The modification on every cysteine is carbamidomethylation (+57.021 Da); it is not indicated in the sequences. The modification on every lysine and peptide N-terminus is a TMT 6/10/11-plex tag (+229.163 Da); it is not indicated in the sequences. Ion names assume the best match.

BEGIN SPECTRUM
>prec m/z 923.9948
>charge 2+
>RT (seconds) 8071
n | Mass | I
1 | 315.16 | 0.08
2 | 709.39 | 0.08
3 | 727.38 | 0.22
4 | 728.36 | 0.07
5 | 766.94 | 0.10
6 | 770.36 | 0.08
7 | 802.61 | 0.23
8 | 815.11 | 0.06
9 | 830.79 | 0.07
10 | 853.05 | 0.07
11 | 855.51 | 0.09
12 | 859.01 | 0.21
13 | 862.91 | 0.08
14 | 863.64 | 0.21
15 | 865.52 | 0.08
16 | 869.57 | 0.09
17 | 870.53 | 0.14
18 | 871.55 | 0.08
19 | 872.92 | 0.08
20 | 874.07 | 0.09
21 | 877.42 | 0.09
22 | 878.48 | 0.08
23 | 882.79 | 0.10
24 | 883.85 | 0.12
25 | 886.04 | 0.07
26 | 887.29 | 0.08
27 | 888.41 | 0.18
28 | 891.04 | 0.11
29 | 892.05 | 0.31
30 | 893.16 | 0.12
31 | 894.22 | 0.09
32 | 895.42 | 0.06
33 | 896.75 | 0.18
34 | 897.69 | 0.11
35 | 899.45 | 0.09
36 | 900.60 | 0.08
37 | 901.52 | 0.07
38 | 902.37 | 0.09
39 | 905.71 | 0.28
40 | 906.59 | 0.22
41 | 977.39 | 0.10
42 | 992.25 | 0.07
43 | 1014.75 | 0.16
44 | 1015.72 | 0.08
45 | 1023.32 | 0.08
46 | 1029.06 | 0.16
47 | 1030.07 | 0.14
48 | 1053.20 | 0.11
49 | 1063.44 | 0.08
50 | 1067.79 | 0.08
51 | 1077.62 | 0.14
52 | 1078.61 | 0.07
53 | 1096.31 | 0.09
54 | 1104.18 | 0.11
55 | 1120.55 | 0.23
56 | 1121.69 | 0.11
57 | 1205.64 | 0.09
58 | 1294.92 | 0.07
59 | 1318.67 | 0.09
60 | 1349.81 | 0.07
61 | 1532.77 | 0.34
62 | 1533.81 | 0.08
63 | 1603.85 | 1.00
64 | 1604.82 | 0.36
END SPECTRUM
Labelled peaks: 315.16: y3 +APQ, 770.36: y7, 869.57: y8 +V, 1120.55: y11 +PPG, 727.38: b5, 1077.62: b9, 1205.64: b10 +Q, 1318.67: b11 +L, 1532.77: b13 +DV, 1603.85: b14 +A, 709.39: b5-H2O, 728.36: b5 M+1, 1078.61: b9 M+1, 1121.69: y11 M+1, 1533.81: b13 M+1, 1604.82: b14 M+1
Assignment: QQGPSPPGVQLDVAPQ (near certain, 99%)
Chemical formula: C78[13C]4H132N21[15N]O26 | Theoretical neutral mass: 1845.9788 Da | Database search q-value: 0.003 | Measured neutral mass: 1845.975 Da | Specificity: one end was not made by the enzyme | Stretches of unproven order: Q1-S5, P6-G8, D12-V13, P15-Q16

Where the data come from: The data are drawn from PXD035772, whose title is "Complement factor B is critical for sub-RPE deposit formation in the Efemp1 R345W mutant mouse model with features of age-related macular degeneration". The sample comes from Mus musculus. Whole eyes minus lens; reduction, alkylation, ethanol-chloroform precipitation, trypsin digestion, TMT11 labelling, pooled, high-pH reversed-phase fractionation into 12 fractions, SPS-MS3 on Orbitrap Fusion Lumos. Peptides were generated by digestion with trypsin. Data were collected with CID fragmentation on Orbitrap Fusion Lumos. Low-resolution MS/MS; allow 0.5 m/z on fragment masses.